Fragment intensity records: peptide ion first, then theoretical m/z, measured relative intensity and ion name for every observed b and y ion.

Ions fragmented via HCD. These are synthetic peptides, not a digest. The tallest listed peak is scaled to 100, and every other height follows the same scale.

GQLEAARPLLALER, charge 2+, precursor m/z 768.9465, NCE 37
175.119; 98 = y1 / 186.087; 100 = b2 / 299.171; 26 = b3 / 304.162; 5 = y2 / 417.246; 6 = y3 /
428.214; 5 = b4 / 484.306; 4 = y8^2 / 488.283; 11 = y4 / 499.251; 4 = b5 / 519.825; 5 = y9^2 /
525.309; 3 = b10^2 / 555.343; 34 = y10^2 / 601.367; 7 = y5 / 676.406; 11 = y12^2 / 714.451; 4 = y6 /
726.389; 16 = b7 / 811.504; 75 = y7 / 936.526; 9 = b9 / 1049.610; 13 = b10 / 1120.647; 17 = b11 /
1233.731; 12 = b12 / 1362.774; 24 = b13

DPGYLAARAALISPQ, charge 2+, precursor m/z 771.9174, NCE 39
147.076; 34 = y1 / 213.087; 10 = b2 / 244.129; 100 = y2 / 270.108; 16 = b3 / 331.161; 18 = y3 /
422.719; 1 = b8^2 / 433.172; 4 = b4 / 444.245; 1 = y4 / 458.238; 2 = b9^2 / 493.756; 1 = b10^2 /
546.256; 4 = b5 / 550.298; 1 = b11^2 / 617.293; 3 = b6 / 688.330; 1 = b7 / 855.505; 2 = y8 /
915.468; 1 = b9 / 926.542; 3 = y9 / 986.505; 4 = b10 / 997.579; 7 = y10 / 1099.589; 8 = b11 /
1110.663; 9 = y11 / 1212.674; 3 = b12 / 1273.726; 1 = y12 / 1299.706; 3 = b13 / 1330.748; 2 = y13

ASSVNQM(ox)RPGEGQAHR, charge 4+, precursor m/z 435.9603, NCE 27
156.593; 1 = y2^2 / 159.076; 17 = b2 / 175.119; 6 = y1 / 192.111; 3 = y3^2 / 246.108; 2 = b3 /
284.651; 3 = y5^2 / 312.178; 3 = y2 / 383.215; 9 = y3 / 426.210; 7 = y8^2 / 428.207; 8 = y11^3 /
466.221; 33 = y12^3 / 494.237; 3 = b9^2 / 499.244; 11 = y13^3 / 504.260; 12 = y9^2 / 511.274; 2 = y4 /
522.907; 3 = b15^3 / 528.255; 7 = y14^3 / 557.266; 4 = y15^3 / 568.295; 6 = y5 / 577.778; 30 = y10^2 /
641.807; 30 = y11^2 / 698.829; 100 = y12^2 / 715.328; 1 = b14^2 / 748.363; 11 = y13^2 / 754.359; 6 = y7 /
791.879; 1 = y14^2 / 851.412; 5 = y8

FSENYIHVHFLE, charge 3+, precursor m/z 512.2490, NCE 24
148.060; 19 = y1 / 235.108; 15 = b2 / 261.145; 12 = y2 / 364.150; 1 = b3 / 391.203; 2 = y6^2 /
408.213; 3 = y3 / 446.203; 1 = b7^2 / 447.745; 1 = y7^2 / 478.193; 1 = b4 / 495.738; 1 = b8^2 /
529.277; 2 = y8^2 / 545.272; 5 = y4 / 564.267; 32 = b9^2 / 586.298; 12 = y9^2 / 637.801; 28 = b10^2 /
641.257; 3 = b5 / 644.340; 4 = y5 / 650.820; 37 = y10^2 / 694.336; 100 = y11^2 / 694.343; 100 = b11^2 /
754.341; 1 = b6 / 781.399; 12 = y6 / 891.400; 1 = b7 / 894.483; 4 = y7 / 990.468; 1 = b8 /
1057.547; 2 = y8 / 1127.527; 3 = b9 / 1171.589; 1 = y9 / 1274.595; 1 = b10

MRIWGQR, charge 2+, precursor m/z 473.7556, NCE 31
175.119; 71 = y1 / 288.149; 36 = b2 / 294.160; 1 = b4^2 / 303.178; 4 = y2 / 322.671; 2 = b5^2 /
330.185; 2 = y5^2 / 360.199; 33 = y3 / 386.700; 3 = b6^2 / 401.233; 13 = b3 / 408.235; 13 = y6^2 /
546.278; 68 = y4 / 587.312; 35 = b4 / 644.334; 25 = b5 / 659.362; 100 = y5 / 772.392; 47 = b6

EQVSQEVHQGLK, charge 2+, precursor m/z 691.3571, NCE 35
147.113; 26 = y1 / 258.108; 100 = b2 / 260.197; 5 = y2 / 317.218; 21 = y3 / 357.177; 12 = b3 /
444.209; 9 = b4 / 445.277; 26 = y4 / 513.272; 15 = y9^2 / 562.807; 5 = y10^2 / 582.336; 50 = y5 /
681.404; 31 = y6 / 701.310; 10 = b6 / 800.378; 4 = b7 / 810.447; 28 = y7 / 937.437; 5 = b8 /
938.505; 15 = y8 / 1025.537; 72 = y9 / 1124.606; 29 = y10

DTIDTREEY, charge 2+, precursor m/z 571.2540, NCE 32
182.081; 16 = y1 / 217.082; 30 = b2 / 311.124; 1 = y2 / 330.166; 2 = b3 / 440.166; 1 = y3 /
445.193; 1 = b4 / 463.217; 2 = y7^2 / 480.717; 1 = b8^2 / 546.241; 1 = b5 / 596.267; 7 = y4 /
697.315; 69 = y5 / 702.342; 2 = b6 / 812.342; 100 = y6 / 831.384; 3 = b7 / 925.426; 37 = y7 /
960.427; 8 = b8 / 1026.474; 1 = y8

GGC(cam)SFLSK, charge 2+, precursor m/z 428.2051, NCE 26
115.050; 27 = b2 / 147.113; 15 = y1 / 234.145; 50 = y2 / 275.081; 24 = b3 / 347.229; 19 = y3 /
362.113; 1 = b4 / 371.184; 64 = y6^2 / 399.694; 10 = y7^2 / 494.297; 27 = y4 / 509.181; 2 = b5 /
581.329; 100 = y5 / 622.265; 2 = b6 / 741.360; 42 = y6 / 798.381; 1 = y7

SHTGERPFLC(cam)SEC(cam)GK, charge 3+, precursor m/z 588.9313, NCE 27
147.113; 2 = y1 / 204.134; 2 = y2 / 225.098; 43 = b2 / 326.146; 6 = b3 / 334.659; 1 = b6^2 /
364.165; 4 = y3 / 456.720; 1 = b8^2 / 493.208; 1 = y4 / 512.210; 1 = b5 / 513.262; 1 = b9^2 /
549.241; 1 = y9^2 / 580.240; 3 = y5 / 593.277; 1 = b10^2 / 627.292; 1 = y10^2 / 636.793; 1 = b11^2 /
691.813; 1 = y11^2 / 701.314; 3 = b12^2 / 720.324; 35 = y12^2 / 740.270; 2 = y6 / 770.848; 100 = y13^2 /
781.330; 2 = b13^2 / 809.840; 2 = b14^2 / 1097.475; 2 = y9

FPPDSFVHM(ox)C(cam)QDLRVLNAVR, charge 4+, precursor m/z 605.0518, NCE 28
175.119; 3 = y1 / 245.128; 13 = b2 / 470.806; 43 = y8^2 / 543.277; 2 = y13^3 / 576.299; 1 = y14^3 /
592.349; 1 = y10^2 / 654.333; 8 = y16^3 / 672.364; 3 = y11^2 / 692.675; 3 = y17^3 / 725.026; 100 = y18^3 /
739.297; 1 = b12^2 / 745.882; 5 = y12^2 / 757.377; 8 = y19^3 / 814.411; 9 = y13^2 / 863.946; 3 = y14^2 /
980.996; 1 = y16^2 / 1038.509; 2 = y17^2

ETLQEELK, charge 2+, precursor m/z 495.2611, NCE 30
147.113; 100 = y1 / 231.098; 29 = b2 / 260.197; 41 = y2 / 380.216; 18 = y6^2 / 389.239; 13 = y3 /
430.740; 7 = y7^2 / 518.282; 82 = y4 / 646.341; 89 = y5 / 759.425; 69 = y6 / 860.472; 8 = y7

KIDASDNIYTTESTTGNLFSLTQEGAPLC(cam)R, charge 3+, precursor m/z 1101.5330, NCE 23
175.119; 7 = y1 / 335.150; 9 = y2 / 545.286; 100 = y4 / 616.324; 15 = y5 / 630.309; 5 = b6 /
673.345; 37 = y6 / 802.388; 23 = y7 / 803.406; 7 = y14^2 / 857.436; 19 = b8 / 906.418; 13 = b17^2 /
930.446; 20 = y8 / 962.960; 18 = b18^2 / 1020.500; 15 = b9 / 1031.494; 38 = y9 / 1036.495; 8 = b19^2 /
1121.547; 6 = b10 / 1144.578; 13 = y10 / 1223.581; 5 = y22^2 / 1231.610; 27 = y11 / 1315.627; 6 = b24^2 /
1351.638; 9 = b12 / 1378.678; 25 = y12 / 1379.656; 26 = b26^2

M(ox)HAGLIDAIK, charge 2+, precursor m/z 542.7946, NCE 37
147.113; 100 = y1 / 260.197; 32 = y2 / 285.102; 86 = b2 / 331.234; 38 = y3 / 356.139; 33 = b3 /
413.160; 12 = b4 / 446.261; 28 = y4 / 469.277; 29 = y9^2 / 526.244; 36 = b5 / 559.345; 17 = y5 /
639.328; 11 = b6 / 729.451; 45 = y7 / 754.355; 47 = b7 / 800.488; 82 = y8 / 825.392; 35 = b8 /
937.547; 13 = y9